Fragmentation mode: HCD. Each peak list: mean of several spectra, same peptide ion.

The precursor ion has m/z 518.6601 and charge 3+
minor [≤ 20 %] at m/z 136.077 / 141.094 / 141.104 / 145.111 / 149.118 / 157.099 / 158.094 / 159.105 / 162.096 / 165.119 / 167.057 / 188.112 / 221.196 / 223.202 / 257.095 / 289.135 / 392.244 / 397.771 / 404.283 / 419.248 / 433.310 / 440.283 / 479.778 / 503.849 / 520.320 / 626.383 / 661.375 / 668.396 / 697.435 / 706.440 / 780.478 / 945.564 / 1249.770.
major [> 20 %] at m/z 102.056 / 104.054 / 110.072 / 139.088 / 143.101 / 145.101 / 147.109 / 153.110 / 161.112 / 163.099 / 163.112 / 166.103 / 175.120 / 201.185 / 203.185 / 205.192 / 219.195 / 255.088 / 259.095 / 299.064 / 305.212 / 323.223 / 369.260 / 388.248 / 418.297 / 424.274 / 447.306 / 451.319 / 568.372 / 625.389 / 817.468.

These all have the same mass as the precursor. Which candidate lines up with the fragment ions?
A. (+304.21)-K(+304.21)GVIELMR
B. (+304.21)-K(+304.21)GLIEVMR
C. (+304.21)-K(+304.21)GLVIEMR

A; (+304.21)-K(+304.21)GVIELMR. Looking at matched b and y ions, we get 9 for A, 4 for B and 5 for C.

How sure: near certain
Assigned peaks: 175.120 = y1 | 419.248 = y3 | 661.375 = y5 | 817.468 = y7 | 369.260 = b1 2+ | 397.771 = b2 2+ | 447.306 = b3 2+ | 503.849 = b4 2+ | 568.372 = b5 2+ | 158.094 = y1-NH3 | 289.135 = y2-NH3 | 102.056 = immonium E | 104.054 = immonium M | 305.212 = whole tag